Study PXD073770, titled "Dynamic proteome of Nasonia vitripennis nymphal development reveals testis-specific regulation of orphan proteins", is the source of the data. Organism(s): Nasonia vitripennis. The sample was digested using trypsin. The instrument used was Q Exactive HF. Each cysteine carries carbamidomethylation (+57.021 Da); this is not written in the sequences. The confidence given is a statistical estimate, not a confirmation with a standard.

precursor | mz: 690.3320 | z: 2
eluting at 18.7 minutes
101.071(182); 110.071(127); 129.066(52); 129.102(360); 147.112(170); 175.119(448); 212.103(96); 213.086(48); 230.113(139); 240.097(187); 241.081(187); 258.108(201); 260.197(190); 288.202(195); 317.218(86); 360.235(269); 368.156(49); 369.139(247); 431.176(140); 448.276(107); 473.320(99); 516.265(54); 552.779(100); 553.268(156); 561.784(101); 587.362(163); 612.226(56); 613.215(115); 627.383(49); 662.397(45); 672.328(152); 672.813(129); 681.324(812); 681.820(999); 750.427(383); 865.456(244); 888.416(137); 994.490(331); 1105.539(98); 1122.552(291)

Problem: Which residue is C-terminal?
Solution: R (arginine).

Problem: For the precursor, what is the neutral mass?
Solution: With 1.00728 as the proton mass, (m/z − 1.00728) × 2 = 1378.649 Da.

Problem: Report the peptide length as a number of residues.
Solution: 11 residues in total.

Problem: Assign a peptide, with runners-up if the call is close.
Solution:
1) QEQEDYNIGKR, very high

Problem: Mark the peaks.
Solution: 175.119 [y1], 360.235 [y3], 473.320 [y4], 587.362 [y5], 750.427 [y6], 865.456 [y7], 994.490 [y8], 1122.552 [y9], 561.784 [y9^2], 258.108 [b2], 1105.539 [y9-17], 552.779 [y9-18^2], 553.268 [y9-17^2], 240.097 [b2-18], 241.081 [b2-17], 368.156 [b3-18], 369.139 [b3-17], 612.226 [b5-18], 613.215 [b5-17], 101.071 [a1], 230.113 [a2], 681.324 [parent-18^2], 681.820 [parent-17^2]

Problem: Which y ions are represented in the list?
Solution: y1, y3, y4, y5, y6, y7, y8 and y9.